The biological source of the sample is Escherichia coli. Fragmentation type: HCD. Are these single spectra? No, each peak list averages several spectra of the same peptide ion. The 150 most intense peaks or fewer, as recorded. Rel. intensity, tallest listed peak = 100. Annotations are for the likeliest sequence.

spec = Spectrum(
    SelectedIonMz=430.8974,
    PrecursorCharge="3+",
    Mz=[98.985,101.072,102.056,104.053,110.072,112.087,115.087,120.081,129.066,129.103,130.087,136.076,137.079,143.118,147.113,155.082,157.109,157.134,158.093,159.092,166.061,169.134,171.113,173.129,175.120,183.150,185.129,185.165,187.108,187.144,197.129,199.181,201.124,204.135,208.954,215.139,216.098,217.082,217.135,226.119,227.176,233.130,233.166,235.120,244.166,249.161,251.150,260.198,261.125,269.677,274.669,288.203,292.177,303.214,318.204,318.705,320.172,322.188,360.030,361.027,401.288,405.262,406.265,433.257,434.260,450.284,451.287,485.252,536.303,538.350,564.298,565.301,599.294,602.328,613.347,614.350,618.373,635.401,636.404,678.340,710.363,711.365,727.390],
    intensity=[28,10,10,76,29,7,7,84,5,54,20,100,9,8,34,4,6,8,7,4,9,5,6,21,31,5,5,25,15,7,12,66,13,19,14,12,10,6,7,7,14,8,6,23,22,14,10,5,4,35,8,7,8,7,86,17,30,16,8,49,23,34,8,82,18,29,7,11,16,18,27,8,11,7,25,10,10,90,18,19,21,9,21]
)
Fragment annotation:
| m/z | ion |
|---|---|
| 104.053 | Imm-M |
| 112.087 | Imm-R-NH3 |
| 120.081 | Imm-F |
| 129.103 | y1-H2O |
| 130.087 | y1-NH3 |
| 136.076 | Imm-Y |
| 137.079 | Imm-Y iso1 |
| 147.113 | y1 |
| 217.135 | b3^2 |
| 292.177 | a2 |
| 303.214 | y2 |
| 320.172 | b2 |
| 405.262 | a3 |
| 406.265 | a3 iso1 |
| 433.257 | b3 |
| 434.260 | b3 iso1 |
| 450.284 | y3 |
| 451.287 | y3 iso1 |
| 536.303 | a4 |
| 564.298 | b4 |
| 565.301 | b4 iso1 |
| 613.347 | y4 |
| 614.350 | y4 iso1 |
| 678.340 | b5 |
| 710.363 | y5-NH3 |
| 711.365 | y5-NH3 iso1 |
| 727.390 | y5 |
Proposed peptide: RYLMNYFRK, probability 0.99
Monoisotopic mass: 1289.6703 Da; Matched intensity: 45%; Organism: Escherichia coli